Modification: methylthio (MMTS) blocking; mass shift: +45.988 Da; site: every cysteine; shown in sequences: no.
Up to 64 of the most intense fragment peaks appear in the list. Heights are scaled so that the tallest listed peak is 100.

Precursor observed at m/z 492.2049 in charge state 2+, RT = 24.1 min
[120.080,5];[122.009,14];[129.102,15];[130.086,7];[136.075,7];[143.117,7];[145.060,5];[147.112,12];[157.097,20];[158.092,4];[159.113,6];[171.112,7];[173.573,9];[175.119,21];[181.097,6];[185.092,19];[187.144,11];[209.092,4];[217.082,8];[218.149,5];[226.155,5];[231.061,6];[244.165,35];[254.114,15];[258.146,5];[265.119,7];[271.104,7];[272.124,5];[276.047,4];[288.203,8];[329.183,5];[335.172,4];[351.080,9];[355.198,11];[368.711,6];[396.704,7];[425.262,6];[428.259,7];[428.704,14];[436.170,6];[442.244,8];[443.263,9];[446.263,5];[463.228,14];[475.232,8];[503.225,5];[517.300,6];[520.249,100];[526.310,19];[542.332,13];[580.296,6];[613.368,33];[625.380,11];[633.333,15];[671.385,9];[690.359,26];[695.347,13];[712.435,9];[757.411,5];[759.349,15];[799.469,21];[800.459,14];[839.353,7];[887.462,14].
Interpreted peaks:
b2+ 145.060
y1-NH3+ 158.092
y1+ 175.119
b3-H2O+ 276.047
b4+ 351.080
y5+ 463.228
y6-NH3+ 503.225
y6+ 520.249
y7+ 633.333
y8+ 690.359
y9+ 839.353
Putative peptide: GSCGIGGGSSR (0.99)
Calculated monoisotopic mass: 982.3960 Da | Precursor error: -0.8 ppm | Intensity explained: 28% | Backbone bonds with an ion: 6 of 10

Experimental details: This one is from Mus musculus. Proteins were subjected to digestion with trypsin. How were the spectra acquired? On Orbitrap Fusion ETD, using HCD.